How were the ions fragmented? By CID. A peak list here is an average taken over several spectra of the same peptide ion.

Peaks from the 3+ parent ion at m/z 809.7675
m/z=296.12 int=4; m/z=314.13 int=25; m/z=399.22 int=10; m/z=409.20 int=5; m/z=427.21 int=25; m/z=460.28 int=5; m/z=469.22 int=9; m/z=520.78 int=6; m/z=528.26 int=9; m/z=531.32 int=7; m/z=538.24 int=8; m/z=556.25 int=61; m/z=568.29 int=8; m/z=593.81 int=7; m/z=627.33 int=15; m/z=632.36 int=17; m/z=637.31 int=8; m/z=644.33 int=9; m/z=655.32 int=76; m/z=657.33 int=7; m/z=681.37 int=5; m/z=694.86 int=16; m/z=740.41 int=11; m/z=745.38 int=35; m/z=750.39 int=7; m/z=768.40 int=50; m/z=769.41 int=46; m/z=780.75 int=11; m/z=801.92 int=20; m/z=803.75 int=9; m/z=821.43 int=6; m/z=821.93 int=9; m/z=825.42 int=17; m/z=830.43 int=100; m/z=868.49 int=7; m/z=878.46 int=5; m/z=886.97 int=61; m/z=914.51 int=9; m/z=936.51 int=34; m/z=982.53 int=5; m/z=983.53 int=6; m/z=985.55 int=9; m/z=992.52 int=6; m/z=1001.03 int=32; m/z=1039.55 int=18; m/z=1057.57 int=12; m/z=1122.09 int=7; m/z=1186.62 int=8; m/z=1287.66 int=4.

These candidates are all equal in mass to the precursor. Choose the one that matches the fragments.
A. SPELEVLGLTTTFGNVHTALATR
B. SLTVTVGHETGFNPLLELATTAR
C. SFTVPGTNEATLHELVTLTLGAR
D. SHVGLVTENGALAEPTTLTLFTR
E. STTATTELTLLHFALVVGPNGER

A (SPELEVLGLTTTFGNVHTALATR).

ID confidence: firm, 99%
Assignments: 460.28 (y4) | 531.32 (y5) | 632.36 (y6) | 769.41 (y7) | 868.49 (y8) | 982.53 (y9) | 1186.62 (y11) | 593.81 (y11++) | 1287.66 (y12) | 644.33 (y12++) | 694.86 (y13++) | 745.38 (y14++) | 801.92 (y15++) | 830.43 (y16++) | 886.97 (y17++) | 936.51 (y18++) | 1001.03 (y19++) | 1057.57 (y20++) | 1122.09 (y21++) | 780.75 (y22+++) | 314.13 (b3) | 427.21 (b4) | 556.25 (b5) | 655.32 (b6) | 768.40 (b7) | 825.42 (b8) | 1039.55 (b10) | 821.43 (y16-H2O++) | 821.93 (y16-NH3++) | 878.46 (y17-NH3++) | 296.12 (b3-H2O) | 409.20 (b4-H2O) | 538.24 (b5-H2O) | 637.31 (b6-H2O) | 750.39 (b7-H2O) | 399.22 (a4) | 528.26 (a5) | 627.33 (a6) | 740.41 (a7) | 803.75 (prec-H2O+++) | 469.22 (int(PELE)) | 568.29 (int(PELEV)) | 681.37 (int(PELEVL)) | 983.53 (y9 13C)